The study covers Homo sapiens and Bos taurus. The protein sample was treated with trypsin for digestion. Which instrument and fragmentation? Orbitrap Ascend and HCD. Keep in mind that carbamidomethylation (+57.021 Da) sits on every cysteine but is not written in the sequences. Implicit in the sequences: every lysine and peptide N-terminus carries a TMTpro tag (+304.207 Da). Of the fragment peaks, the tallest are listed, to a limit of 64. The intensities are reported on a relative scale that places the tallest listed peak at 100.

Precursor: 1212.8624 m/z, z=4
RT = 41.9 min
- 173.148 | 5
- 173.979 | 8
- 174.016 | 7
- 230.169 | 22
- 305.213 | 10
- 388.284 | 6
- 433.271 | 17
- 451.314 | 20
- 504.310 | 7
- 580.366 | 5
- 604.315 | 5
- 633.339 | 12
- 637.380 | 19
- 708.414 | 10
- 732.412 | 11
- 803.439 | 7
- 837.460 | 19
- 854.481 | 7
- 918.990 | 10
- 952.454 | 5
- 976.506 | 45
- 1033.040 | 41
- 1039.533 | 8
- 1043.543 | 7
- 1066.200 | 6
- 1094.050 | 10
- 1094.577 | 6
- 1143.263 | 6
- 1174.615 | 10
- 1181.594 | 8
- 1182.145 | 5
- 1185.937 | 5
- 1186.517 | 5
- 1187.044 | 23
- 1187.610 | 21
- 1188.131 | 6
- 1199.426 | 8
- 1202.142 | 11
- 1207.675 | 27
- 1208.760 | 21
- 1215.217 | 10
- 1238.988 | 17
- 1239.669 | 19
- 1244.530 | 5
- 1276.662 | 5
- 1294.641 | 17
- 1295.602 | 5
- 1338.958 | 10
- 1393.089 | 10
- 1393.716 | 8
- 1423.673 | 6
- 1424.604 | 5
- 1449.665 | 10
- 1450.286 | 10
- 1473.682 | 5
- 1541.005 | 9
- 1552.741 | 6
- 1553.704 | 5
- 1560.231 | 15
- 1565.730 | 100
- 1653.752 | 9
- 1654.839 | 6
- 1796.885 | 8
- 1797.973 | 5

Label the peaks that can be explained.
y1 = 451.314, y2 = 580.366, y3 = 637.380, y4 = 708.414, y5 = 837.460, y7 = 1039.533, y9(2+) = 604.315, y10 = 1294.641, y11 = 1423.673, y12 = 1552.741, y13 = 1653.752, y14(2+) = 1043.543, y15(2+) = 1094.050, b1 = 433.271, b2 = 504.310, b4 = 732.412, b8 = 1174.615, b10(2+) = 854.481, b11(2+) = 918.990, b12(2+) = 976.506, b13(2+) = 1033.040, tag ion = 305.213

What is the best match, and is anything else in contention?
QAEVANQETKEDLPAENGETKTEESPASDEAGEK - firm

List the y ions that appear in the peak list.
y1, y2, y3, y4, y5, y7, y9, y10, y11, y12, y13, y14 and y15.

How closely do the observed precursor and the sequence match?
Calculated m/z 1212.8717 implies an error of -7.7 ppm.